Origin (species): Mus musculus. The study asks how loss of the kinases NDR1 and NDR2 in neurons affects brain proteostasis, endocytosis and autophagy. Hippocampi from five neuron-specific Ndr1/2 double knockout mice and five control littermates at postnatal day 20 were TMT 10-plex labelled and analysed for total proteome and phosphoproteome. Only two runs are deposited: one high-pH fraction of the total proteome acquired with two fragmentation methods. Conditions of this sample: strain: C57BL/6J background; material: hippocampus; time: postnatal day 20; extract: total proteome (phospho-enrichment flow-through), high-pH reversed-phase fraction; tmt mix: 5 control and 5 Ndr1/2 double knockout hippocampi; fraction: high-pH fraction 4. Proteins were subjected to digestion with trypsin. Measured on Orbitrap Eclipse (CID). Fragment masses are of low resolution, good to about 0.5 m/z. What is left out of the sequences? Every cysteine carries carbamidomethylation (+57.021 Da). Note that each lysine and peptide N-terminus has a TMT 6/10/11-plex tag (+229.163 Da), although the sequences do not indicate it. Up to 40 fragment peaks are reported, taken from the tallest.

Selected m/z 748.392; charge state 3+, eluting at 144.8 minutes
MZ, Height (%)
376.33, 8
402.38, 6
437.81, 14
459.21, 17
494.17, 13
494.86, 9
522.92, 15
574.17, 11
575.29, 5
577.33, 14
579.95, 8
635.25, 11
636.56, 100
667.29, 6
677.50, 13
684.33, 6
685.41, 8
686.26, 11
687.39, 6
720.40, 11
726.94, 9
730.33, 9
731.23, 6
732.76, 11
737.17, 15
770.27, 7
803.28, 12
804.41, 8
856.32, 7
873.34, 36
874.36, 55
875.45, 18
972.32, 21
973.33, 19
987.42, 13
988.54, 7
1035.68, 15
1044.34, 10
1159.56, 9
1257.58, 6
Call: AFEPEALGNLVEGLDFHR (0.99)
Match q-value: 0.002
Source protein: Calcium/calmodulin-dependent protein kinase type II subunit alpha (Camk2a, P11798)
Order not fixed by the main ion series: A1-E3, P4-E5, E12-L14, F16-R18
Identified fragments:
636.56 → b10^2
874.36 → b6
873.34 → y7
972.32 → y8
875.45 → b6 isotope
459.21 → y3
522.92 → b8^2
577.33 → b3
494.17 → b7^2
987.42 → b7
803.28 → b5
574.17 → y4
686.26 → b11^2
1044.34 → b8
685.41 → y12^2
804.41 → b5 isotope
579.95 → b9^2
988.54 → b7 isotope
575.29 → y4 isotope